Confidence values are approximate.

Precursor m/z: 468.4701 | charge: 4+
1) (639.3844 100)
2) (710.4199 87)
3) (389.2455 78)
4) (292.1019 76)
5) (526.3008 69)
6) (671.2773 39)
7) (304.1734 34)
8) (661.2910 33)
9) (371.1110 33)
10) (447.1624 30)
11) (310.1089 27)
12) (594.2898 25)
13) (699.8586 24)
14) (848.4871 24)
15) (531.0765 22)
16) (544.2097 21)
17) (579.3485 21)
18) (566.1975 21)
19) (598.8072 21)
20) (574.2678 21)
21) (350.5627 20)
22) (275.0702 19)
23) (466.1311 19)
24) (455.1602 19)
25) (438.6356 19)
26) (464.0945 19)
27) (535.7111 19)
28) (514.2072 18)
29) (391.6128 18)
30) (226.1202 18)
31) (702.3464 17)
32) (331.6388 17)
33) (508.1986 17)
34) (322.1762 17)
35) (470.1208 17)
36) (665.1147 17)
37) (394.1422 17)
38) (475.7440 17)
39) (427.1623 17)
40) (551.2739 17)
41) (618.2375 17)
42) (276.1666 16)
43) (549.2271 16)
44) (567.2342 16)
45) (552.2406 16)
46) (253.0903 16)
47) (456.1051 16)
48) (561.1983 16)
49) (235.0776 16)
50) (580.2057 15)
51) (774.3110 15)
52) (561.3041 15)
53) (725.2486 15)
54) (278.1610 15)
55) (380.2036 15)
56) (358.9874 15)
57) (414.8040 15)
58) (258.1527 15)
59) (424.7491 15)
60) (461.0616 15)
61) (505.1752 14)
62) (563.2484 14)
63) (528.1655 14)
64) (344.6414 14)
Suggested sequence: GDHYALDDHHALHLTR [probable]
Modified residues: none
Elemental formula: C81H119N27O25
Bonds covered: 8 of 15
Measured neutral mass: 1869.851 Da
Peptide ends: one end was not made by the enzyme
Order taken from the database: G1-H3, L6-H10, T15-R16
What each peak is: y2-H2O at 258.1527; y2 at 276.1666; b3-H2O at 292.1019; b3 at 310.1089; y3 at 389.2455; b4-H2O at 455.1602; internal DDHH at 505.1752; y4 at 526.3008; b5 at 544.2097; y5 at 639.3844; y12++ at 699.8586; y6 at 710.4199

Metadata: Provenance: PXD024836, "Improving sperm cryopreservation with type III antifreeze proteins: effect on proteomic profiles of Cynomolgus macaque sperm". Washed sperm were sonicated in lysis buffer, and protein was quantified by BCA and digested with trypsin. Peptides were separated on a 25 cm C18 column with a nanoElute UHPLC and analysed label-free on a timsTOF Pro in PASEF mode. The sample: organism: Macaca fascicularis; material: sperm. Digestion enzyme: trypsin. Mass spectrometer: timsTOF Pro.